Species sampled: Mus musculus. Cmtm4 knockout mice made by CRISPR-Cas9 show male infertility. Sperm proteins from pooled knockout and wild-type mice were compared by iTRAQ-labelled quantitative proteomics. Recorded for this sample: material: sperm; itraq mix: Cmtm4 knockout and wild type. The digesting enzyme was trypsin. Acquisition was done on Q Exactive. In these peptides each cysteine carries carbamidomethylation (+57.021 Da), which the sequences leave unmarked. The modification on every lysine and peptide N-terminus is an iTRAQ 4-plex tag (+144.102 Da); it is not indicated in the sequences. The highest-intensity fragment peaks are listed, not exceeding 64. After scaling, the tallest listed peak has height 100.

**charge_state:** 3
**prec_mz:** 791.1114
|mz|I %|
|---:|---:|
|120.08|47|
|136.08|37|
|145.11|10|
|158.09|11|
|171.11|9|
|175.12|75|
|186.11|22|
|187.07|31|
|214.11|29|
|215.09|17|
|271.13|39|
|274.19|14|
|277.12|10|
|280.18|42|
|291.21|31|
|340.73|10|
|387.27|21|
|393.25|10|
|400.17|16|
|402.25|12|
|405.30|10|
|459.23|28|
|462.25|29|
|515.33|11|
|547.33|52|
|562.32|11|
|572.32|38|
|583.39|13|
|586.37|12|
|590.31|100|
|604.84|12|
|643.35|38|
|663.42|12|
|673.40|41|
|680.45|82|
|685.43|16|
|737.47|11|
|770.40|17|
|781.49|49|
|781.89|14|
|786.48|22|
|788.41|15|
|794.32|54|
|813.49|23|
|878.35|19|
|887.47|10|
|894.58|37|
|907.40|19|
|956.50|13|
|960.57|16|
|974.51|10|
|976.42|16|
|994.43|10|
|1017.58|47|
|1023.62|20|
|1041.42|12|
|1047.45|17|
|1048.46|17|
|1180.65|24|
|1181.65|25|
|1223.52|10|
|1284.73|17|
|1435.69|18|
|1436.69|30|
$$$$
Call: MSVQPTVSLGGFEITPPVVLR (confidence 99%)
Calculated monoisotopic mass: 2370.3103 Da; Backbone bonds with an ion: 13 of 20; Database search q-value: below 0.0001; Source protein: Nucleophosmin (Npm1, Q61937); Organism: Mus musculus; Precursor neutral mass: 2370.312 Da
What each peak is: 175.12 = y1 +R; 387.27 = y3 +VL; 583.39 = y5 +PV; 680.45 = y6 +P; 340.73 = y6++; 781.49 = y7 +T; 894.58 = y8 +I; 1023.62 = y9 +E; 1284.73 = y12 +GGF; 462.25 = b3 +MSV; 590.31 = b4 +Q; 788.41 = b6 +PT; 887.47 = b7 +V; 974.51 = b8 +S; 158.09 = y1-NH3; 663.42 = y6-NH3; 770.40 = b6-H2O; 956.50 = b8-H2O; 562.32 = a4; 393.25 = PPVV internal; 120.08 = F immonium; 145.11 = cleaved tag